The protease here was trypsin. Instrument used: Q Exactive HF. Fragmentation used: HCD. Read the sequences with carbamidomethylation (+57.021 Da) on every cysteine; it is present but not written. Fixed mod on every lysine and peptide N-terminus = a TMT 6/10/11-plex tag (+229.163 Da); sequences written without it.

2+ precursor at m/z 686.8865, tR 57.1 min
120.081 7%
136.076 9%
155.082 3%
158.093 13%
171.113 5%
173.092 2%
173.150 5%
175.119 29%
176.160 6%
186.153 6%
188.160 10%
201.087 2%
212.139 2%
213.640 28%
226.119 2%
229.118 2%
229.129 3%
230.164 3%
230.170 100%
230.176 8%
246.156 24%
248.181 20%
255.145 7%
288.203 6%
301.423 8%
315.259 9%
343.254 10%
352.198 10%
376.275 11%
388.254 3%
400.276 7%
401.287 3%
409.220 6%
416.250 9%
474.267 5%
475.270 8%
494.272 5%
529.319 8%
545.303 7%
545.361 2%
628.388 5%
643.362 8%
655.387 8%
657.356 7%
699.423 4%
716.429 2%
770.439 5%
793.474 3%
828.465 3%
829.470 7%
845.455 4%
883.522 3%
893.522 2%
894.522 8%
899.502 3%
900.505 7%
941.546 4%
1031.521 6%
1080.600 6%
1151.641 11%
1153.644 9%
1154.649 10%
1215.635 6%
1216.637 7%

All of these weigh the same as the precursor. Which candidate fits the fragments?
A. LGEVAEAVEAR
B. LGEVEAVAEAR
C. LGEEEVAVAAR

Candidate A: LGEVAEAVEAR. Matches among the b and y ions: 11 for A, 8 for B and 5 for C.

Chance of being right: 0.99
Assigned peaks:
tag ion	230.170
y1	175.119
y2	246.156
y1-NH3	158.093
b1	343.254
a1	315.259
b3	529.319
b2	400.276
y5	545.303
y4	474.267
b4	628.388
b5	699.423
b6	828.465
b7	899.502
y2-NH3	229.129